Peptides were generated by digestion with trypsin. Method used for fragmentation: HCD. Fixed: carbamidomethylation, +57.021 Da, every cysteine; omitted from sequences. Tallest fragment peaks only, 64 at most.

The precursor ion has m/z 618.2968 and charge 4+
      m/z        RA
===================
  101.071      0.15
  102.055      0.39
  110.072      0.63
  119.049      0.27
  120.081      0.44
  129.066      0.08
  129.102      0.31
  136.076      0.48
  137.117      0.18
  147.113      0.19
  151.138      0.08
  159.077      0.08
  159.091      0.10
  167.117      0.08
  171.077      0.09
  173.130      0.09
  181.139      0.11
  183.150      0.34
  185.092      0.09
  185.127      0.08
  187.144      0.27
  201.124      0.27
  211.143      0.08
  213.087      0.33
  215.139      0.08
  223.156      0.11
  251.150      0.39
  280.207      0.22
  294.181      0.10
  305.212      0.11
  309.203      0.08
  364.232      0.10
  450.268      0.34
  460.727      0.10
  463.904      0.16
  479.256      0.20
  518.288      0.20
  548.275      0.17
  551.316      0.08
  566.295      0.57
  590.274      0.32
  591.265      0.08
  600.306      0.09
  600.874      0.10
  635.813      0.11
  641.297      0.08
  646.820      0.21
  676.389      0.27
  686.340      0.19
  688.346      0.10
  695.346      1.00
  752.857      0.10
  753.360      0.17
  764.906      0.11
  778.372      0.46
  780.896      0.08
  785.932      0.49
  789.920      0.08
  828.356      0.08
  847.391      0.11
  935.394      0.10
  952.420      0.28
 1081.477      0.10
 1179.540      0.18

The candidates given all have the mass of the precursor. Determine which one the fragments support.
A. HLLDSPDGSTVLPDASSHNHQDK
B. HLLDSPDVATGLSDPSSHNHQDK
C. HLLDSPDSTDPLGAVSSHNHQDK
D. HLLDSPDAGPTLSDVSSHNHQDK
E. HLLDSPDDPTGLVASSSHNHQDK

C

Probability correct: 0.99
Labelled peaks: Imm-Q (101.071) | Imm-H (110.072) | GA internal (129.066) | y(1)-H2O (129.102) | y(1) (147.113) | PL-CO internal (183.150) | SP internal (185.092) | PL internal (211.143) | PD internal (213.087) | a(2) (223.156) | b(2) (251.150) | b(3) (364.232) | y(13)^3+ (463.904) | b(4) (479.256) | b(5)-H2O (548.275) | b(5) (566.295) | y(11)^2+ (590.274) | y(5) (641.297) | y(12)^2+ (646.820) | y(13)-H2O^2+ (686.340) | y(13)^2+ (695.346) | y(14)^2+ (752.857) | y(14)^2+ isotope (753.360) | b(7) (778.372) | b(8)-H2O (847.391) | y(8)-NH3 (935.394) | y(8) (952.420) | b(10) (1081.477) | y(11) (1179.540)